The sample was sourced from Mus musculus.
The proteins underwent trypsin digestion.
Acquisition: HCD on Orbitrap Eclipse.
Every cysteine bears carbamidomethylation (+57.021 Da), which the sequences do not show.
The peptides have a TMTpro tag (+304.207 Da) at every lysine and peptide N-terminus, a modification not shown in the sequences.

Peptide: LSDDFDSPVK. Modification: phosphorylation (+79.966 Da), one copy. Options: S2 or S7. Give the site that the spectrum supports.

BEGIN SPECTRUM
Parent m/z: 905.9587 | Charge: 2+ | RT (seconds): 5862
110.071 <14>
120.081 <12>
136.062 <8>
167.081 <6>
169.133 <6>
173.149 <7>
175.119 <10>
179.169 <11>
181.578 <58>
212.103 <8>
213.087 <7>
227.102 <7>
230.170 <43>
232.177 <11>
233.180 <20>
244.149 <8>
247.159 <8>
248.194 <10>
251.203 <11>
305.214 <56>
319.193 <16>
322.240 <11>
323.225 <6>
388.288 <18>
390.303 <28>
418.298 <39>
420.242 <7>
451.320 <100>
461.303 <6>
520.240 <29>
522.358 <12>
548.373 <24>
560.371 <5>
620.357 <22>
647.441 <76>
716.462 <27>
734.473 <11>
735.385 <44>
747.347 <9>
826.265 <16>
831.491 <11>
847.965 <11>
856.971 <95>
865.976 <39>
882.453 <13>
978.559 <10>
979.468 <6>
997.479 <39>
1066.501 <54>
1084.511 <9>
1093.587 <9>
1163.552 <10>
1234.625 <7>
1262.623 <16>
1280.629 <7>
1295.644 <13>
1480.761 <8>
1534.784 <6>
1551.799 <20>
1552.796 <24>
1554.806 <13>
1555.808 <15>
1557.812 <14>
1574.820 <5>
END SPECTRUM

b(3) at 620.357, b(4) at 735.385 and b(6) at 997.479 can be matched with the modification on S7, but not with it on S2. S7 carries the modification: LSDDFDS(+79.97)PVK.

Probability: 99%
Peaks accounted for: y(1) 451.320, y(3) 647.441, b(1) 418.298, b(3) 620.357, b(4) 735.385, b(5) 882.453, b(6) 997.479, y(4)-H3PO4 716.462, y(5)-H3PO4 831.491, y(6)-H3PO4 978.559, y(7)-H3PO4 1093.587, y(9)-H3PO4 1295.644, b(6)-H2O 979.468, b(7)-H3PO4 1066.501, b(8)-H3PO4 1163.552, b(9)-H3PO4 1262.623, a(1) 390.303, parent-H3PO4 2+ 856.971, Imm-F 120.081, intact tag 305.214